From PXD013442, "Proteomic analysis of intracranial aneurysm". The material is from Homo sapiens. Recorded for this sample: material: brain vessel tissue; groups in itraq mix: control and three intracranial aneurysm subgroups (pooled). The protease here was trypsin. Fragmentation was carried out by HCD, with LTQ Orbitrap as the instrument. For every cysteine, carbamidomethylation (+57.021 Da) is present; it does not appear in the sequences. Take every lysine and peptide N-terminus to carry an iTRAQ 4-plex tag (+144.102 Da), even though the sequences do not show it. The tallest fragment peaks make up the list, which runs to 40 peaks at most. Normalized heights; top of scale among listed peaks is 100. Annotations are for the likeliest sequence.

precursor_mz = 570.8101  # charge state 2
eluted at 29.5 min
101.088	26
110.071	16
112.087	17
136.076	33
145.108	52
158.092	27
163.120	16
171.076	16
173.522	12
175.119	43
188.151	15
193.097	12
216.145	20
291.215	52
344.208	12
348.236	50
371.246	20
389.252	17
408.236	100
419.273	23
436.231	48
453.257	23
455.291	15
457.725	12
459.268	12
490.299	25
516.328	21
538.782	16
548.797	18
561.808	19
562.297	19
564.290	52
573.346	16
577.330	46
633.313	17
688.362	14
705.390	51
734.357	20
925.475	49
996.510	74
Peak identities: 408.24 (a3), 564.29 (b4), 145.11 (tag ion), 705.39 (y6), 925.48 (y8), 436.23 (b3), 577.33 (y5), 175.12 (y1), 136.08 (immonium Y), 158.09 (y1-NH3), 490.30 (y4), 216.15 (b1), 734.36 (b6-H2O), 562.30 (parent-NH3^2+), 561.81 (parent-H2O^2+), 389.25 (y3), 633.31 (b5-H2O), 112.09 (immonium R-NH3), 188.15 (a1), 688.36 (y6-NH3)
Sequence: AGYQSTLTR, 0.99
Modifications: only the fixed ones | Molecular formula: C46[13C]3H81N14[15N]O16 | Theoretical neutral mass: 1139.6057 Da | Precursor error: -0.0 ppm | Share of listed intensity explained: 60% | Bond coverage: 6 of 8 | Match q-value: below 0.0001 | Protein match: Fibrillin-1 (FBN1, P35555) | Position in protein: 517-525 | Measured neutral mass: 1139.606 Da